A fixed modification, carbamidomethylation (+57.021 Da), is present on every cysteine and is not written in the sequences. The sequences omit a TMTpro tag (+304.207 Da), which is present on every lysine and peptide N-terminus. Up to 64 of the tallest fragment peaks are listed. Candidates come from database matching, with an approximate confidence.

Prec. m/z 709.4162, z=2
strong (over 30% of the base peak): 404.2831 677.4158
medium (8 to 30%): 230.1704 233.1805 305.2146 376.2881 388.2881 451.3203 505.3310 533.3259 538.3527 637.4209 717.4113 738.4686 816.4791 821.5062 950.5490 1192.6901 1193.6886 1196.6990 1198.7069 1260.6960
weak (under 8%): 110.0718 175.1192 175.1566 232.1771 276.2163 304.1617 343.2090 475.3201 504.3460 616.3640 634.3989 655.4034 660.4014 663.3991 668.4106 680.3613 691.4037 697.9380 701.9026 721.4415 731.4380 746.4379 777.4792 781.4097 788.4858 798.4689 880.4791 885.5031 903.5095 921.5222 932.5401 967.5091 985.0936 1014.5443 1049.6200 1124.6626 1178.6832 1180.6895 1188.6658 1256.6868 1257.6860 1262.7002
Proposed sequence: VEM[+15.9949]TVSK
Posterior probability: 99%
Calculated monoisotopic mass: 1416.8143 Da | Intensity explained: 60% | Backbone bonds with an ion: 6 of 6 | Source protein: Queuine tRNA-ribosyltransferase accessory subunit 2 (QTRT2, Q9H974) | Neutral mass: 1416.818 Da | Order not shown by the fragments: none
Explained peaks: 305.2146 tag ion, 376.2881 a1, 404.2831 b1, 451.3203 y1, 505.3310 a2, 533.3259 b2, 538.3527 y2, 616.3640 b3-CH4SO, 637.4209 y3, 677.4158 precursor-CH4SO++, 680.3613 b3, 717.4113 b4-CH4SO, 721.4415 y4-NH3, 738.4686 y4, 781.4097 b4, 816.4791 b5-CH4SO, 821.5062 y5-CH4SO, 880.4791 b5, 885.5031 y5, 903.5095 b6-CH4SO, 950.5490 y6-CH4SO, 967.5091 b6, 1014.5443 y6

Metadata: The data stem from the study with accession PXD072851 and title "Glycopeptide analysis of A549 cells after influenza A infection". Sample details: organism: Homo sapiens; influenza A virus; strain: A549; material: cells; fraction: F14. Protein cleavage by trypsin. How were the ions fragmented? By HCD.